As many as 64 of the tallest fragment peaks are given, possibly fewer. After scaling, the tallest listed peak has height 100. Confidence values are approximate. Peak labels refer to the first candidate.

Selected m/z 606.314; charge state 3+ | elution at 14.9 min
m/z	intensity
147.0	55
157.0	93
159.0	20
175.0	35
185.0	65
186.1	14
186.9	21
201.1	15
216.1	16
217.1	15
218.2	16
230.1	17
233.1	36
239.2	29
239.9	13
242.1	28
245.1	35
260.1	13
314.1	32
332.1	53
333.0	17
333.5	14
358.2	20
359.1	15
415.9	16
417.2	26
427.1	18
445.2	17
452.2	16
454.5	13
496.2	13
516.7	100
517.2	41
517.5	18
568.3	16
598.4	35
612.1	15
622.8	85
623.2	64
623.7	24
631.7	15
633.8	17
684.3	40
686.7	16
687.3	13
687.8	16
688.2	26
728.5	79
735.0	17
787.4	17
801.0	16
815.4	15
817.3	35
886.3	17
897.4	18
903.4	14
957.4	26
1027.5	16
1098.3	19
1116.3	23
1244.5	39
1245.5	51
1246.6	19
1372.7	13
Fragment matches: y1+ 147.0 | a2+ 157.0 | y3++ 175.0 | b2+ 185.0 | y2-NH3+ 201.1 | y2+ 218.2 | b3-H2O+ 314.1 | b3+ 332.1 | a4+ 417.2 | b4+ 445.2 | y8++ 452.2 | y13+++ 496.2 | y9++ 516.7 | y11++ 622.8 | y12++ 686.7 | y14++ 817.3 | y8+ 903.4 | y11+ 1244.5 | y12+ 1372.7
Interpretation: SPFLKPDERAPTEMAK (prob. 0.99)
Mods: none | Calculated monoisotopic mass: 1815.9189 Da | Share of listed intensity explained: 41% | Backbone bonds with an ion: 9 of 15 | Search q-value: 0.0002 | Species: Homo sapiens

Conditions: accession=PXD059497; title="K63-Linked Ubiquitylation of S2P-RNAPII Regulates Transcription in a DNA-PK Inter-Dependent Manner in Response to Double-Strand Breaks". Source organism: Homo sapiens. Recorded for this sample: strain: U2OS; material: cell lysate immunoprecipitate; treatment: untreated control; antibody: control IgG; extract: immunoprecipitation, on-bead digestion. Digestion: trypsin. Mass spectrometer: Orbitrap Fusion Lumos. Fragmentation method: HCD. Fragment masses are of low resolution, good to about 0.5 m/z.